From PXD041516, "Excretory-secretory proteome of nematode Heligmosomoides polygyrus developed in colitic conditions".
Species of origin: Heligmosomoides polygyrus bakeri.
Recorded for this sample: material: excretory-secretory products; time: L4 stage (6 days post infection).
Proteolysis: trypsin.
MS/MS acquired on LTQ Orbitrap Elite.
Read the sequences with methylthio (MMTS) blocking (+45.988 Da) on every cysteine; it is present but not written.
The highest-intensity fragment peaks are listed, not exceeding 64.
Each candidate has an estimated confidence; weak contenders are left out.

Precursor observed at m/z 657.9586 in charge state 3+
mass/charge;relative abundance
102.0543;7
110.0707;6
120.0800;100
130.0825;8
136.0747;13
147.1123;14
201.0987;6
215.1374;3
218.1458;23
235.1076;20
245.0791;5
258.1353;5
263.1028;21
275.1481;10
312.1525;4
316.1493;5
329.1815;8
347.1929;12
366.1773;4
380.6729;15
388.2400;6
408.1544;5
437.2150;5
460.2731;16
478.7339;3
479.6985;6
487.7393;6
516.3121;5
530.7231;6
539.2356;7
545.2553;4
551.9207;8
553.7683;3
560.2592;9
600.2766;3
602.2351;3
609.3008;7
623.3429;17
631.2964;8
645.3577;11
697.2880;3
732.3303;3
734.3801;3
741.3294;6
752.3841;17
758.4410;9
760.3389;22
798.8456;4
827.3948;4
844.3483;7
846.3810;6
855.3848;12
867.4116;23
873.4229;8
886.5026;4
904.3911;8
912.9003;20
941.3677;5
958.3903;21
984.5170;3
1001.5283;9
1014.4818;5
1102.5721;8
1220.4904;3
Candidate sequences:
1. FDLDHSENFDEYLEAK 0.99
Chemical formula: C88H122N20O32
Precursor error: +0.3 ppm
Explained intensity: 61%
Bond coverage: 12 of 15
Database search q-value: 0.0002
Precursor neutral mass: 1970.854 Da
Stretches of unproven order: H5-E7, E14-A15
Ions assigned:
- 147.1123: y1
- 347.1929: y3
- 460.2731: y4
- 623.3429: y5
- 752.3841: y6
- 867.4116: y7
- 1014.4818: y8
- 741.3294: y12^2+
- 798.8456: y13^2+
- 855.3848: y14^2+
- 912.9003: y15^2+
- 263.1028: b2
- 844.3483: b7
- 958.3903: b8
- 479.6985: b8^2+
- 1220.4904: b10
- 329.1815: y3-H2O
- 734.3801: y6-H2O
- 732.3303: y12-H2O^2+
- 846.3810: y14-H2O^2+
- 697.2880: b6-H2O
- 941.3677: b8-NH3
- 602.2351: b10-NH3^2+
- 235.1076: a2
- 245.0791: int(DE)
- 366.1773: int(LDH)
- 102.0543: Imm-E
- 110.0707: Imm-H
- 120.0800: Imm-F
- 136.0747: Imm-Y